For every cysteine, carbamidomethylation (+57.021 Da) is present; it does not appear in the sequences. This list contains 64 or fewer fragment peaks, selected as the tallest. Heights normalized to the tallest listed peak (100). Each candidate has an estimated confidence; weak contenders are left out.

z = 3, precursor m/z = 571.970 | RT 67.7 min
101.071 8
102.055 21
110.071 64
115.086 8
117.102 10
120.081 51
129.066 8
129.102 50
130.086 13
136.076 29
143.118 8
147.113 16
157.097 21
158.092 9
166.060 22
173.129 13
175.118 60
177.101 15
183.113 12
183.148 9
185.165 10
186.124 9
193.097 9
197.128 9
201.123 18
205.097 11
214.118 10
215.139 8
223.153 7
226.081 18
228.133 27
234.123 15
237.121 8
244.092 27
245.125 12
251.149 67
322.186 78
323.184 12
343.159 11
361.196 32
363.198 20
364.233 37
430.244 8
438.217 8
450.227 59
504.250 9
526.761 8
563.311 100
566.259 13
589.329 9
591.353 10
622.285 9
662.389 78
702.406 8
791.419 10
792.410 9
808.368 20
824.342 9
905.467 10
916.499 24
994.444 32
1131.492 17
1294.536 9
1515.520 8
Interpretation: IHILNAM(+15.99)NEVISTSR (firm)
Modifications: oxidation on M7 | Calculated monoisotopic mass: 1712.8880 Da | Backbone bonds with an ion: 11 of 14 | Stretches of unproven order: I1-H2, L4-N5, T13-S14
Annotated peaks:
y1	175.118
y3	363.198
y4	450.227
y5	563.311
y7	791.419
y8	905.467
b2	251.149
b3	364.233
b5	591.353
b6	662.389
b9++	526.761
y1-NH3	158.092
y2-NH3	245.125
b6-NH3++	323.184
b7-NH3	792.410
a2	223.153
IS-CO internal	173.129
IS-H2O internal	183.113
IS internal	201.123
NE-H2O internal	226.081
LN internal	228.133
NE internal	244.092
NEV internal	343.159
imm. E	102.055
imm. H	110.071

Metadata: Cleaved with trypsin. The instrument was Q Exactive, and the fragmentation method was HCD.